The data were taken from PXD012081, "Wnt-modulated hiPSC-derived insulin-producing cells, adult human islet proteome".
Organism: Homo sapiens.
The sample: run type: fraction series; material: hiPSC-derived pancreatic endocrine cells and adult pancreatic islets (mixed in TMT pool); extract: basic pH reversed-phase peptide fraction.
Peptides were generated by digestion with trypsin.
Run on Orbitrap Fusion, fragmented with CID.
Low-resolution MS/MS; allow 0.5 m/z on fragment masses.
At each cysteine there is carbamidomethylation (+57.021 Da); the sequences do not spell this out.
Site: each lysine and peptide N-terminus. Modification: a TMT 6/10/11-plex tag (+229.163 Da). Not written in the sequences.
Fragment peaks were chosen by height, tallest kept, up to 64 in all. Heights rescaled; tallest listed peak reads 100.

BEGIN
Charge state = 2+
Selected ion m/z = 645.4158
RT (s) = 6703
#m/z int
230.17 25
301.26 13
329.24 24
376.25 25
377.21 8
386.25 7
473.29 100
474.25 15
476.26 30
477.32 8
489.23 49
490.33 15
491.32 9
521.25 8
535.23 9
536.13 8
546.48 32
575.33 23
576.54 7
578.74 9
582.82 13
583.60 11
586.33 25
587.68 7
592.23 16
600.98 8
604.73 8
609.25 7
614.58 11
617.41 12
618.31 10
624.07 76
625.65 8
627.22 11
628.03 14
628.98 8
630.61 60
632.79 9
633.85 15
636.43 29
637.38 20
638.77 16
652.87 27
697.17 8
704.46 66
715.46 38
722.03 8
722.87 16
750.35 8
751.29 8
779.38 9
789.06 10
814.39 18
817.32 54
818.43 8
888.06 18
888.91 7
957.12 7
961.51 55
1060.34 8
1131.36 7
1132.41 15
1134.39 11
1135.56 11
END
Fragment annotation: 376.25 [y1 +K], 473.29 [y2 +P], 586.33 [y3 +I], 715.46 [y4 +E], 814.39 [y5 +V], 961.51 [y6 +F], 329.24 [b1 +V], 476.26 [b2 +F], 575.33 [b3 +V], 704.46 [b4 +E], 817.32 [b5 +I], 301.26 [a1], 636.43 [precursor-18^2+], 377.21 [y1 M+1], 474.25 [y2 M+1], 477.32 [b2 M+1], 818.43 [b5 M+1]
Assignment: VFVEIPK (confidence 99%)
Elemental formula: C57[13C]8H106N10[15N]2O14; Mass error: +0.8 ppm; Explained intensity: 44%; Bonds covered: 6 of 6; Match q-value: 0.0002; Species: Homo sapiens; Neutral mass: 1288.817 Da